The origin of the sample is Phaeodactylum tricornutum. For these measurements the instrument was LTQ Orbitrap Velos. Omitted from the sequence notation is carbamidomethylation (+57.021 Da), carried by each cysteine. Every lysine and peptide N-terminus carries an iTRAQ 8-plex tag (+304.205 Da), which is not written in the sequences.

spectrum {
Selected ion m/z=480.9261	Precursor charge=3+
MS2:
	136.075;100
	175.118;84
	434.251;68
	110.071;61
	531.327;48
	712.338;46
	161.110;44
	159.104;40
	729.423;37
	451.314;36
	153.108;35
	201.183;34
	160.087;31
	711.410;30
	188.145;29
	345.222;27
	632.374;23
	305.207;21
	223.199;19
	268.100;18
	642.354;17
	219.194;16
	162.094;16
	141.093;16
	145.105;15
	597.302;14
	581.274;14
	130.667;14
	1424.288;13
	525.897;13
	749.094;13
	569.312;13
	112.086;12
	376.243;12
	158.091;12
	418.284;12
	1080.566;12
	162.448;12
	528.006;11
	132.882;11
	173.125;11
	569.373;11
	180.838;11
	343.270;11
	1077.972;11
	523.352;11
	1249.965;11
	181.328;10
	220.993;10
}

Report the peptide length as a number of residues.
10 residues.

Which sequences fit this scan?
EYDPTSVAVR
Confidence: high, 99%

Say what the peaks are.
y1 175.12, y3 345.22, y5 531.33, y6 632.37, y7 729.42, b1 434.25, b2 597.30, b3 712.34, y1-NH3 158.09, y7-H2O 711.41, a2 569.31, imm R-NH3 112.09, imm Y 136.08, tag ion 305.21

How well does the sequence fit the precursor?
Using the theoretical m/z of 480.9260, one obtains an error of +0.1 ppm.